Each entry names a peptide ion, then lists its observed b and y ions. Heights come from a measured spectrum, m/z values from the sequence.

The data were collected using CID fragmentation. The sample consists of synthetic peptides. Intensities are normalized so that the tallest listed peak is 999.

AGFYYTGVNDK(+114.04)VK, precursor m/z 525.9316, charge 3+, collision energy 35
244.663 | 10 y3++; 246.181 | 30 y2+; 276.134 | 90 b3+; 302.177 | 10 y4++; 359.198 | 80 y5++; 408.732 | 30 y6++; 437.243 | 80 y7++; 439.198 | 60 b4+
488.319 | 120 y3+; 569.299 | 529 y9++; 602.261 | 50 b5+; 603.346 | 80 y4+; 650.830 | 999 y10++; 665.807 | 40 b11++; 703.309 | 20 b6+; 715.341 | 30 b12++
717.389 | 200 y5+; 724.364 | 649 y11++; 752.875 | 579 y12++; 760.330 | 80 b7+; 816.457 | 10 y6+; 859.398 | 30 b8+; 873.479 | 40 y7+; 974.527 | 30 y8+

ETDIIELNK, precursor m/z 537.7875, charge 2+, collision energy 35
231.098 | 20 b2+; 261.156 | 90 y2+; 346.124 | 20 b3+; 374.240 | 160 y3+; 422.742 | 30 y7++; 459.209 | 60 b4+; 503.282 | 849 y4+; 572.293 | 40 b5+
616.366 | 999 y5+; 701.335 | 40 b6+; 729.451 | 60 y6+; 814.419 | 20 b7+; 844.477 | 110 y7+; 928.462 | 10 b8+

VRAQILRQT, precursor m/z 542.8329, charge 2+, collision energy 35
228.140 | 48 b4++; 248.124 | 111 y2+; 256.177 | 127 b2+; 259.158 | 111 y4++; 284.682 | 63 b5++; 315.700 | 48 y5++; 327.214 | 143 b3+; 341.224 | 48 b6++
404.225 | 127 y3+; 415.248 | 79 y7++; 419.275 | 888 b7++; 455.272 | 159 b4+; 483.304 | 999 b8++; 493.299 | 856 y8++; 517.309 | 698 y4+; 568.357 | 317 b5+
630.393 | 333 y5+; 681.441 | 349 b6+; 758.452 | 127 y6+; 829.489 | 476 y7+; 837.542 | 127 b7+; 965.600 | 63 b8+

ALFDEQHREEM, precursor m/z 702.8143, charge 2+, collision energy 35
332.197 | 20 b3+; 351.155 | 10 y5++; 415.185 | 20 y6++; 421.196 | 120 b7++; 447.224 | 70 b4+; 479.706 | 40 y7++; 499.246 | 60 b8++; 537.219 | 999 y8++
564.245 | 500 y4+; 576.266 | 30 b5+; 610.754 | 589 y9++; 628.289 | 819 b10++; 667.296 | 110 y10++; 829.362 | 130 y6+; 841.384 | 90 b7+; 958.405 | 150 y7+
997.485 | 70 b8+; 1073.432 | 120 y8+; 1126.528 | 20 b9+; 1220.500 | 90 y9+